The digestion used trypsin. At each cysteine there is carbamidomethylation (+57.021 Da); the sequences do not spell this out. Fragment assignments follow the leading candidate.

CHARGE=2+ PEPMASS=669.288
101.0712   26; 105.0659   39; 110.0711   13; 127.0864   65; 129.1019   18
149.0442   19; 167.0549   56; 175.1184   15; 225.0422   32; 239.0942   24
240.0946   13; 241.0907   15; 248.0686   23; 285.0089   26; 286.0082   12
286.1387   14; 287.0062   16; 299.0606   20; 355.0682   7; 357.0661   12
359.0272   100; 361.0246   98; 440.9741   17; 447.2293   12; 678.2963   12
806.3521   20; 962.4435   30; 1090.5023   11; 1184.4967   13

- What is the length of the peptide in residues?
  12 amino acid residues.

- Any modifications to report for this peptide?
  No modification to report.

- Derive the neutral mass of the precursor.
  1336.561 Da, the result of (m/z minus 1.00728) times 2.

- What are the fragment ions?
  y1+ +R = 175.12; y4+ +SGQ = 447.23; y6+ +CA = 678.30; y7+ +Q = 806.35; y9+ +GV = 962.44; y10+ +Q = 1090.50; b2+ +SC = 248.07; Q immonium = 101.07

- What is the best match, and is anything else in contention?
  - SCQGVQCASGQR (confidence 0.99)

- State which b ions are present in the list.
  b2.

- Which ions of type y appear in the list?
  y1, y4, y6, y7, y9 and y10.

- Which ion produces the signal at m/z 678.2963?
  Ion: y6+. m/z: 678.2963. Corresponds to the last 6 residues (CASGQR), charge 1+.

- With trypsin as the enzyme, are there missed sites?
  No site was missed.